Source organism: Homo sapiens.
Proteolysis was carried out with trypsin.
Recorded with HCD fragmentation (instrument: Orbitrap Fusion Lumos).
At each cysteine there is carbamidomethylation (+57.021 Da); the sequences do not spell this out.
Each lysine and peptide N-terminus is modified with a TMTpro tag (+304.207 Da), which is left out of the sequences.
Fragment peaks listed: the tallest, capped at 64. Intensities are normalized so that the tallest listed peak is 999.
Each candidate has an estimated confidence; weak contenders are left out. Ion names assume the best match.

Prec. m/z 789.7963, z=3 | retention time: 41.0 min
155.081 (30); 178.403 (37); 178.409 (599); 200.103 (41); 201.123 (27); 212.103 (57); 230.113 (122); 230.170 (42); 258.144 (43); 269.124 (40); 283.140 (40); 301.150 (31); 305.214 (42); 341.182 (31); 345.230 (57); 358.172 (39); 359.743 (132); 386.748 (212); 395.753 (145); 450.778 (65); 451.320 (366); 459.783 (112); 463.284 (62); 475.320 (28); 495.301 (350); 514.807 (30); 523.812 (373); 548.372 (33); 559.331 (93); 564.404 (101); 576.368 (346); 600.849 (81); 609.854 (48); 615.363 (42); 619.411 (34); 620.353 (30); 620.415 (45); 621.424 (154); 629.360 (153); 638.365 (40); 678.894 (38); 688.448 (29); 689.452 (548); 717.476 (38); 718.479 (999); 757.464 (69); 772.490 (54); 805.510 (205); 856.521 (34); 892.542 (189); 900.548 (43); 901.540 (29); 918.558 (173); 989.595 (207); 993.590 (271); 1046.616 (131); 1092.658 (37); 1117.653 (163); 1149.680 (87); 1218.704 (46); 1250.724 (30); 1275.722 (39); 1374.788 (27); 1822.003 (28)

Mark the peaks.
{"155.081": "int PG", "200.103": "int QA", "201.123": "int VT", "212.103": "int TQ-H2O", "230.113": "int TQ", "258.144": "int TGV", "283.140": "int TQA-H2O", "301.150": "int TQA", "305.214": "cleaved tag", "358.172": "int TQAG", "359.743": "y4++", "451.320": "y1", "463.284": "b2", "548.372": "a3", "564.404": "y2", "576.368": "b3", "621.424": "y3", "689.452": "b4", "718.479": "y4", "772.490": "b5-H2O", "805.510": "y5", "892.542": "y6", "900.548": "b6-H2O", "918.558": "b6", "989.595": "b7", "993.590": "y7", "1046.616": "b8", "1092.658": "y8", "1117.653": "b9", "1149.680": "y9", "1218.704": "b10", "1250.724": "y10", "1275.722": "b11", "1374.788": "b12"}

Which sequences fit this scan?
SAIITQAGATGVTSSPGIK
Confidence: firm
Also possible: none in contention

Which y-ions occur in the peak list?
y1, y2, y3, y4, y5, y6, y7, y8, y9 and y10.